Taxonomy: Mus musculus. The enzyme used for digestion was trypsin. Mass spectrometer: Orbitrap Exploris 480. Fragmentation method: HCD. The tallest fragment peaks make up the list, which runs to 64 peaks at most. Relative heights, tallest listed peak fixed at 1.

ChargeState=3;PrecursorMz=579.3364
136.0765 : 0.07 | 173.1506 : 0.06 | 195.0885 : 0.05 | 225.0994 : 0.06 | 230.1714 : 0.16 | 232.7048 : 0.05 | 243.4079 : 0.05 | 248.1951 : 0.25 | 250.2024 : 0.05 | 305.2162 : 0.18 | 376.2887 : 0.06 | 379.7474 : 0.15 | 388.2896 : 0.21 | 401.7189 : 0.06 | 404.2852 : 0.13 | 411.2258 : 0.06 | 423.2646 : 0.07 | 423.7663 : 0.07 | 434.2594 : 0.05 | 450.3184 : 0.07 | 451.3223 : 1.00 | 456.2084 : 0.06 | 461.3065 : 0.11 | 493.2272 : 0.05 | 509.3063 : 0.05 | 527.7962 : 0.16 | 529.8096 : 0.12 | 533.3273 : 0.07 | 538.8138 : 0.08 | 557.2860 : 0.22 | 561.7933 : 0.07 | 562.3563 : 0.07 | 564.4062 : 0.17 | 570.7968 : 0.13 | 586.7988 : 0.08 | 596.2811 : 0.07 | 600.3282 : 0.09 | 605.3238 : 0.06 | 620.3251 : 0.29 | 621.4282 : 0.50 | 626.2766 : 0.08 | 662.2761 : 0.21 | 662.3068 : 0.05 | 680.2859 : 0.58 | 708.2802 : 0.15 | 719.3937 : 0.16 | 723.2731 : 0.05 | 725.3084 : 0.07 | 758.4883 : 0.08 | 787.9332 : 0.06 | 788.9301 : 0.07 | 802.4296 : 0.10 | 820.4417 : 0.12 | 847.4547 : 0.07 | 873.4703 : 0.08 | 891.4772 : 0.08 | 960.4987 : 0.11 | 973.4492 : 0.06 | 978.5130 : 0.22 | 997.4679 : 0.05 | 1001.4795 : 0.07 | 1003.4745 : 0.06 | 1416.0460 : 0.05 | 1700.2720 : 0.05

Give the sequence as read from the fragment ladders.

Precursor (3+) at m/z 579.3364: neutral mass 1734.987 Da.

y ions: C-terminus first, starting mass water plus a proton (19.018):
y1 451.3223: +432.3045 = K(+304.21)
y2 564.4062: +113.0839 = L/I
y3 621.4282: +57.0220 = G
y4 758.4883: +137.0601 = H
Spacing between the final y ion and MH+: 977.51 = residues left unassigned

Reading from the N-terminal end, the b series starts at a proton (1.007):
b1 434.2594: +433.2521 = E with the terminal +304.21
b? 620.3251: +186.0657 = maybe W, or A + D, or E + G; order not shown
b? 719.3937: +99.0686 = V
b? 820.4417: +101.0480 = T
b? 891.4772: +71.0355 = A
b? 978.5130: +87.0358 = S

Combined: [TMTpro]-E[gap 186.0657]VTASHGLK[TMTpro]. These steps give only the mass of each gap. Each L may be isoleucine.

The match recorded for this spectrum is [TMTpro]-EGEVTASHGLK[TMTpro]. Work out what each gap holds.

Gap 186.0657 -> GE (186.064)
Whole peptide: calculated 1734.976 Da, measured 1734.987.

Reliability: 99%
Marked peaks: 195.0885 -> HG internal | 225.0994 -> SH internal | 305.2162 -> cleaved tag | 379.7474 -> y4++ | 423.2646 -> y5++ | 423.7663 -> y5++ iso1 | 434.2594 -> b1 | 451.3223 -> y1 | 509.3063 -> y7++ | 564.4062 -> y2 | 586.7988 -> b9++ | 620.3251 -> b3 | 621.4282 -> y3 | 719.3937 -> b4 | 758.4883 -> y4 | 802.4296 -> b5-H2O | 820.4417 -> b5 | 873.4703 -> b6-H2O | 891.4772 -> b6 | 960.4987 -> b7-H2O | 978.5130 -> b7